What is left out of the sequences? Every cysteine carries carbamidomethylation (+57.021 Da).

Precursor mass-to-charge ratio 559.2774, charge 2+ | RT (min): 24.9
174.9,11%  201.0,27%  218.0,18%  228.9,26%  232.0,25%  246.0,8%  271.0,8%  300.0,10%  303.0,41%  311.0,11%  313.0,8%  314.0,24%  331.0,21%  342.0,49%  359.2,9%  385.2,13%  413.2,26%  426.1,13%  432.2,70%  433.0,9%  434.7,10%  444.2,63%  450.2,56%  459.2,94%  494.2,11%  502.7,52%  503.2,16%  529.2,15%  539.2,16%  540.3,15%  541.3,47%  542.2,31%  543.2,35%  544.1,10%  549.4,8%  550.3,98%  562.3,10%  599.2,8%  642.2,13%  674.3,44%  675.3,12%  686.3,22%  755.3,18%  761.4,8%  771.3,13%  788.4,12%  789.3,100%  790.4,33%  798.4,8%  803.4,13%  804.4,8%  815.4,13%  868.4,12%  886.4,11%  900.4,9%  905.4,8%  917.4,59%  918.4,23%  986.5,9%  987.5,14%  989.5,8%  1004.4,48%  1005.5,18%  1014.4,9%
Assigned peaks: 174.9 -> y1, 232.0 -> y2, 303.0 -> y3, 432.2 -> y4, 674.3 -> y6, 789.3 -> y7, 917.4 -> y8, 459.2 -> y8²⁺, 1004.4 -> y9, 502.7 -> y9²⁺, 201.0 -> b2, 444.2 -> b4, 686.3 -> b6, 815.4 -> b7, 886.4 -> b8, 771.3 -> y7-H2O, 900.4 -> y8-NH3, 311.0 -> b3-H2O, 426.1 -> b4-H2O, 539.2 -> b5-H2O, 798.4 -> b7-NH3, 868.4 -> b8-H2O, 529.2 -> a5, 550.3 -> precursor-H2O²⁺, 433.0 -> y4 iso1, 675.3 -> y6 iso1, 790.4 -> y7 iso1, 918.4 -> y8 iso1, 1005.5 -> y9 iso1
Suggested sequence: LSQDLEEAGR
Chance of being right: 0.50
Alternative assignments: ISQDLEEAGR (0.50)
I/L variants: identical fragment masses.
Measured neutral mass: 1116.540 Da

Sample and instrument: This one is from Rhizobium cf. leguminosarum. Conditions of this sample: material: whole cell lysate; treatment: sulfoquinovose. Peptides were produced with trypsin as the protease. For these measurements the instrument was LTQ Orbitrap Elite and fragmentation was done by CID. Fragment masses are of low resolution, good to about 0.5 m/z.